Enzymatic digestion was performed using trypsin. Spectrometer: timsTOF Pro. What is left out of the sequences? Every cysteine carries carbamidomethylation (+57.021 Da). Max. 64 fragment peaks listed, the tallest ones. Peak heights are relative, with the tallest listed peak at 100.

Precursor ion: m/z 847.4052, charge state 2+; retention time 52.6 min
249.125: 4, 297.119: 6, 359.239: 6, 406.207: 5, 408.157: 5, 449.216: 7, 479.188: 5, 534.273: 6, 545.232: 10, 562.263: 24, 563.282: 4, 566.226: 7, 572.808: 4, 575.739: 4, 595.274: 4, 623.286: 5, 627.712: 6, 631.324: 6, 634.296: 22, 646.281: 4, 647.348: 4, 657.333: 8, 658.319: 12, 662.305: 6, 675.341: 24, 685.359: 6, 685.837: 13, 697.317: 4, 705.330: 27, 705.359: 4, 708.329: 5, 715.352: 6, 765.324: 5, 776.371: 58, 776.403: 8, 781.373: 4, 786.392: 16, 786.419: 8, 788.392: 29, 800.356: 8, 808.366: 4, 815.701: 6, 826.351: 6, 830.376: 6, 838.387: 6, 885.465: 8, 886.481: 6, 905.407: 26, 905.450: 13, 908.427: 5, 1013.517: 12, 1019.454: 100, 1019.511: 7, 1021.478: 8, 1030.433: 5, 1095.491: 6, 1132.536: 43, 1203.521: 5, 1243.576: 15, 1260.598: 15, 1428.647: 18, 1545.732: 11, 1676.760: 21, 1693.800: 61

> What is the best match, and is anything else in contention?
FTGQQINEAACDLAR (0.99)

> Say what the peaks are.
b2 249.13, y3 359.24, b5-NH3 545.23, b5 562.26, y5 634.30, a6 647.35, b6-H2O 657.33, b6-NH3 658.32, b6 675.34, y6 705.33, y7 776.37, precursor-H2O++ 838.39, y8 905.41, y9 1019.45, y10 1132.54, b11-NH3 1203.52, y11-NH3 1243.58, y11 1260.60, y13-NH3 1428.65, precursor 1693.80

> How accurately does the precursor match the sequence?
With a calculated m/z of 847.4018, the error comes to +4.1 ppm.